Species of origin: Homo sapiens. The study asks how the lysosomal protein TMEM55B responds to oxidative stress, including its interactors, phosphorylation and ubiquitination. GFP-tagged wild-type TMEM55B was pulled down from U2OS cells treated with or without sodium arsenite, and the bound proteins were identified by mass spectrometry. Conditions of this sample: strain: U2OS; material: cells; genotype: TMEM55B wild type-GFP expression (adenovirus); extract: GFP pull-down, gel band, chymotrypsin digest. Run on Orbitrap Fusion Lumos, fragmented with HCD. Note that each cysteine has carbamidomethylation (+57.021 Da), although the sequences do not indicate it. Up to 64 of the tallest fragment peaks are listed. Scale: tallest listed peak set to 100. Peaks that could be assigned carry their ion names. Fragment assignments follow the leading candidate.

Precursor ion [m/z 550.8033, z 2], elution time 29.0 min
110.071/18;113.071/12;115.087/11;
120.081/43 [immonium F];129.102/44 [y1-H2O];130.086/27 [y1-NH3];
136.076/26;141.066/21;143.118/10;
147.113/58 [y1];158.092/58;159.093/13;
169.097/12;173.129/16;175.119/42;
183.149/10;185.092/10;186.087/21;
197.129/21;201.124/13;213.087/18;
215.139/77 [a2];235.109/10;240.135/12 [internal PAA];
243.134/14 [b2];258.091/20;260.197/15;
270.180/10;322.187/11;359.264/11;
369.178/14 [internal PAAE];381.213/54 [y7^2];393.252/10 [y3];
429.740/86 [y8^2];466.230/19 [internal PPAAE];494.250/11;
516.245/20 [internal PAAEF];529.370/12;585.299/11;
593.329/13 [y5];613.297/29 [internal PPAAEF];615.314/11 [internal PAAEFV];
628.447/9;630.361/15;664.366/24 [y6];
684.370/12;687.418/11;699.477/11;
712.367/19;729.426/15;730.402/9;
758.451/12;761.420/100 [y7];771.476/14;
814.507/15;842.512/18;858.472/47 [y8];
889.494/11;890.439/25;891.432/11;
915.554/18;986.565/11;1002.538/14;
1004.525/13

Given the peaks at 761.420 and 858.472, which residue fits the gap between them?
The spacing of 97.052 matches proline (P), whose residue mass is 97.053.

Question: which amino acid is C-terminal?
K (lysine).

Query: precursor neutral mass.
The expression (m/z − 1.00728) × 2 evaluates to 1099.592 Da.

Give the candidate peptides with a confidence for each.
- ELPPAAEFVK - 99%
Apparently also in the isolation window: NATDAVGIVLK (2+), giving b2 186.087, y2 260.197, y3 359.264, y5 529.370, y7 699.477, y8 814.507, y9 915.554